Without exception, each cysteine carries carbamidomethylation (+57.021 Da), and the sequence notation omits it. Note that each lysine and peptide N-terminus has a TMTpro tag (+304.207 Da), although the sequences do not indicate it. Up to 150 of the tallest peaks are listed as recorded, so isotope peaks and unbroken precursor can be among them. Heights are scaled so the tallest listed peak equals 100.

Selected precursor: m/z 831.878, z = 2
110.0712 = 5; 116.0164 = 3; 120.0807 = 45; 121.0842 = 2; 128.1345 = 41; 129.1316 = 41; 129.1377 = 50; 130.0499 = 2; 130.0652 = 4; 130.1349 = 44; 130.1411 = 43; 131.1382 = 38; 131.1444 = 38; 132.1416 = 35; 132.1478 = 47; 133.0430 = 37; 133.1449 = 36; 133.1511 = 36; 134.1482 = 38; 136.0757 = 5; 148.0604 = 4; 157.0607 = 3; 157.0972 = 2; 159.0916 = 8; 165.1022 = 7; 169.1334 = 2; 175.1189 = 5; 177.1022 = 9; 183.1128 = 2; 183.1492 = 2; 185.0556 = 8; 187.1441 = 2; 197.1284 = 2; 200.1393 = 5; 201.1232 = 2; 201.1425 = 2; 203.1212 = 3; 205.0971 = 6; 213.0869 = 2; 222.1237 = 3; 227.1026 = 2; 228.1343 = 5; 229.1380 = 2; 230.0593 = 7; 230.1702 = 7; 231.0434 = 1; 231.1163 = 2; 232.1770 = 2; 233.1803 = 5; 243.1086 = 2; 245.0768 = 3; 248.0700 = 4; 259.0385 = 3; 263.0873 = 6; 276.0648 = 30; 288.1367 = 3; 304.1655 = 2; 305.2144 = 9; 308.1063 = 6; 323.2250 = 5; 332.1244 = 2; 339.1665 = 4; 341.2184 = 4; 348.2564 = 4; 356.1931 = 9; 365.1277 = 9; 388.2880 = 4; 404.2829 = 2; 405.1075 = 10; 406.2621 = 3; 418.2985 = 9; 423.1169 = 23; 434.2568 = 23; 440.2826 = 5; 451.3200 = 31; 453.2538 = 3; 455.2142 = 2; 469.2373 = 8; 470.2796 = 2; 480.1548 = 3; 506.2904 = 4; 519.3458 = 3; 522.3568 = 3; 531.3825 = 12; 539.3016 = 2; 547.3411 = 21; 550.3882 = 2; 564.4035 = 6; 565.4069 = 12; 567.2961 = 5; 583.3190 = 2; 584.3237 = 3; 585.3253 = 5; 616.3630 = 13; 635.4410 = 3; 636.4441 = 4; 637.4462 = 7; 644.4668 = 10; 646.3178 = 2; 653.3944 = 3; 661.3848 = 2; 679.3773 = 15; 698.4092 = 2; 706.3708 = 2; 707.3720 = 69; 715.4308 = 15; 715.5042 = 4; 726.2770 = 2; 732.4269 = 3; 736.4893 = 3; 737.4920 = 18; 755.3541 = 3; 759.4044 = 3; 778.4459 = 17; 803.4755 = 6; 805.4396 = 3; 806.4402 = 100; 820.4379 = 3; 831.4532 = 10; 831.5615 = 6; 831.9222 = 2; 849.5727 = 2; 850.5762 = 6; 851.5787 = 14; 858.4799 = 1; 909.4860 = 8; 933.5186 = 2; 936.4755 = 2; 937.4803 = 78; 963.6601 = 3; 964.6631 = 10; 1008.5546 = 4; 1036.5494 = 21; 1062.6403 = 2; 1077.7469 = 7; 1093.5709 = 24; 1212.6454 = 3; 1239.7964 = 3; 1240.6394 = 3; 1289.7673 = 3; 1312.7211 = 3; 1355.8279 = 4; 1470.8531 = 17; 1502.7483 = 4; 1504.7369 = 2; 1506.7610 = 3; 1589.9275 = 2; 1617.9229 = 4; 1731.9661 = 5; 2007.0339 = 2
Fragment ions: F immonium (120.0807), F immonium isotope (121.0842), reporter (128.1345), reporter (129.1316), reporter (129.1377), y1-H2O+ (130.0499), reporter (130.1349), reporter (130.1411), reporter (131.1382), reporter (131.1444), reporter (132.1416), reporter (132.1478), C(cam) immonium (133.0430), reporter (133.1449), reporter (133.1511), reporter (134.1482), y1+ (148.0604), internal-VG (157.0972), internal-GF-CO (177.1022), internal-VM-CO (203.1212), internal-GF (205.0971), internal-VM (231.1163), y2-H2O+ (245.0768), internal-CD-CO (248.0700), y2+ (263.0873), internal-CD (276.0648), internal-MVG (288.1367), internal-VGF (304.1655), tag ion (305.2144), internal-FC (308.1063), internal-GFC (365.1277), y3-H2O+ (405.1075), a1+ (406.2621), y3+ (423.1169), b1+ (434.2568), internal-GFCD (480.1548), a2+ (519.3458), b2+ (547.3411), a3+ (679.3773), b3+ (707.3720), y6+ (726.2770), a4+ (778.4459), b4+ (806.4402), a5+ (909.4860), b5+ (937.4803), a6+ (1008.5546), b6+ (1036.5494), b7+ (1093.5709), a8+ (1212.6454), b8+ (1240.6394)
Best hit: EICVMVGFCDE, probability 0.99
Modifications: only the fixed ones | Molecular formula: C64[13C]7H112N14[15N]2O23S3 | Intensity explained: 69% | Bond coverage: 10 of 10 | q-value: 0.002 | From protein: Prosaposin (Psap, P10960) | Location: 262-272 | Peptide ends: one end was not made by the enzyme

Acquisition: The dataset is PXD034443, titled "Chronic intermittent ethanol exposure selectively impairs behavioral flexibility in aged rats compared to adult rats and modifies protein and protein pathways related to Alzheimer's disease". Sample organism: Rattus norvegicus. The sample: material: hippocampus; time: aged (70 weeks old at start); tmt mix: ethanol gavage and water gavage rats; fraction: 20. Proteolytic enzyme: trypsin. Instrument = Q Exactive HF.